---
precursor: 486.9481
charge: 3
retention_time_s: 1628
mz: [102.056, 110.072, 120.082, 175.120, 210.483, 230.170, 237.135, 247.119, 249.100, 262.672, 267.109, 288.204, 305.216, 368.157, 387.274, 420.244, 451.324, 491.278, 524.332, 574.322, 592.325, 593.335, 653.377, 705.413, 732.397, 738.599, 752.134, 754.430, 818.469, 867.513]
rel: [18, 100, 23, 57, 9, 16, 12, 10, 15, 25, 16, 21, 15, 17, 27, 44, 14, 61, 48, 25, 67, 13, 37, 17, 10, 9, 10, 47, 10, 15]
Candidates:
#1 (+304.21)-DATLTEHVIR (prob. 99%)
Chemical formula: C57[13C]7H108N16[15N]2O20
Calculated monoisotopic mass: 1457.8163 Da
Backbone bonds with an ion: 9 of 9
From protein: Serine/threonine-protein phosphatase 2A 56 kDa regulatory subunit beta isoform (Ppp2r5b, Q6PD28)
Protein positions: 309-318
Organism: Mus musculus
Order not shown by the fragments: none
Ion assignments: 102.056 [Imm-E]; 110.072 [Imm-H]; 175.120 [y1]; 237.135 [int(HV)]; 249.100 [int(EH-H2O)]; 262.672 [y4^2+]; 267.109 [int(EH)]; 288.204 [y2]; 305.216 [cleaved tag]; 368.157 [int(TEH)]; 387.274 [y3]; 420.244 [b1]; 491.278 [b2]; 524.332 [y4]; 574.322 [b3-H2O]; 592.325 [b3]; 653.377 [y5]; 705.413 [b4]; 754.430 [y6]; 867.513 [y7]

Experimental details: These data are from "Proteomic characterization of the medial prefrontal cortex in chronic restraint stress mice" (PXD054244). This one is from Mus musculus. Protein digestion was performed with trypsin. Which instrument? Orbitrap Fusion Lumos.